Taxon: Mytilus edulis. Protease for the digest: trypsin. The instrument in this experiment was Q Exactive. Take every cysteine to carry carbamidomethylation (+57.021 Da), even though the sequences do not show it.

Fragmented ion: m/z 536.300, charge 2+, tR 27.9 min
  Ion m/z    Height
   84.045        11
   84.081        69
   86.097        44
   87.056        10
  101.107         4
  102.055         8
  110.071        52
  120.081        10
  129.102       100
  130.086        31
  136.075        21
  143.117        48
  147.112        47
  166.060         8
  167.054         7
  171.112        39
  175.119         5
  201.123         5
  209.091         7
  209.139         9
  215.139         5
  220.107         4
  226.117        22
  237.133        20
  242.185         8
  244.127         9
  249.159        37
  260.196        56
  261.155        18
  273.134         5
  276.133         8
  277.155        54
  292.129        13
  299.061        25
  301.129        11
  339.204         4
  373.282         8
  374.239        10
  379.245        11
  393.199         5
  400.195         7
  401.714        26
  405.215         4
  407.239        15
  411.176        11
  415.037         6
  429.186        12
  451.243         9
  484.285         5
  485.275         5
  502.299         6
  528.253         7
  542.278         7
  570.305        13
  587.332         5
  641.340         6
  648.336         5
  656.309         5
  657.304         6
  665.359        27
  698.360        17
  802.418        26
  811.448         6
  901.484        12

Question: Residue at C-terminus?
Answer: Lysine (K).

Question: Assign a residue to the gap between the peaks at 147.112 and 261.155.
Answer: With a residue mass of 114.043, asparagine (N) matches the gap of 114.043.

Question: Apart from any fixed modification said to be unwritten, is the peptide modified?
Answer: No modifications to list.

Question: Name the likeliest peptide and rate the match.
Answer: AVVHYQLNK (prob. 99%)

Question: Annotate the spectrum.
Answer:
84.045	Imm-Q-17
84.081	Imm-K-17
86.097	Imm-L/I
87.056	Imm-N
101.107	Imm-K
110.071	Imm-H
129.102	y1-18
130.086	y1-17
136.075	Imm-Y
143.117	a2
147.112	y1
171.112	b2
209.139	internal-VH-28
237.133	internal-VH
242.185	a3
244.127	y2-17
261.155	y2
273.134	internal-HY-28
292.129	internal-YQ
301.129	internal-HY
374.239	y3
379.245	a4
393.199	y6-17(2+)
400.195	internal-VHY
401.714	y6(2+)
405.215	internal-YQL
407.239	b4
429.186	internal-HYQ
451.243	y7(2+)
484.285	y4-18
485.275	y4-17
502.299	y4
528.253	internal-VHYQ
570.305	b5
648.336	y5-17
665.359	y5
698.360	b6
802.418	y6
811.448	b7
901.484	y7

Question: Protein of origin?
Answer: C1q domain-containing protein (MEDL_33715, A0A8S3SJ05), residues 197 to 205 (other genes whose proteins hold it: 4).

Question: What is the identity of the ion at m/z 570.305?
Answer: m/z 570.305 is due to b5, that is, the first 5 residues (AVVHY), charge 1+.

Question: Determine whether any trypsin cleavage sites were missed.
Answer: No missed sites.